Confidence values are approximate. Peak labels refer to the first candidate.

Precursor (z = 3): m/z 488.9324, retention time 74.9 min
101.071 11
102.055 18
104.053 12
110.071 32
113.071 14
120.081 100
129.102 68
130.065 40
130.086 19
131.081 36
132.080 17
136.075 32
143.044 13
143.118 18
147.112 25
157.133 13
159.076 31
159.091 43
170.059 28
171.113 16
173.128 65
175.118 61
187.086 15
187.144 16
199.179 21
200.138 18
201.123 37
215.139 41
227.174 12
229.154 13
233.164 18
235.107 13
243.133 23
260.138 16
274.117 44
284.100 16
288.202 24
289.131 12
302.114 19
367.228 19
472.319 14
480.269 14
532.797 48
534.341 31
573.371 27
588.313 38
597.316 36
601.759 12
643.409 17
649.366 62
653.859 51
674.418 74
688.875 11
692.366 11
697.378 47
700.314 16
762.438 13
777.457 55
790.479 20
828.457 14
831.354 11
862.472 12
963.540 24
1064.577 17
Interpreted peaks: imm E (102.055), imm F (120.081), a2 (131.081), b2 (159.076), imm W (159.091), internal SL-28 (173.128), y1 (175.118), internal SL (201.123), internal LE-28 (215.139), internal LE (243.133), y2 (288.202), y8^2 (532.797), y4 (534.341), y9-18^2 (588.313), y9^2 (597.316), y5 (649.366), y10^2 (653.859), y11^2 (697.378), y6 (777.457), y7 (963.540), y8 (1064.577)
Peptide call: ASLETWKDFVLR, almost certain, 99%
Modifications: none | Calculated mass: 1463.7773 Da | Precursor error: -1.3 ppm | Explained intensity: 50% | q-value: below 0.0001 | Precursor neutral mass: 1463.775 Da | Order not fixed by the main ion series: F9-V10

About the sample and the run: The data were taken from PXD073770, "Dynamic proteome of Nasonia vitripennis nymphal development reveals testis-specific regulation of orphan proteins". The sample is from Nasonia vitripennis. Protease for the digest: trypsin. The instrument used was Q Exactive HF.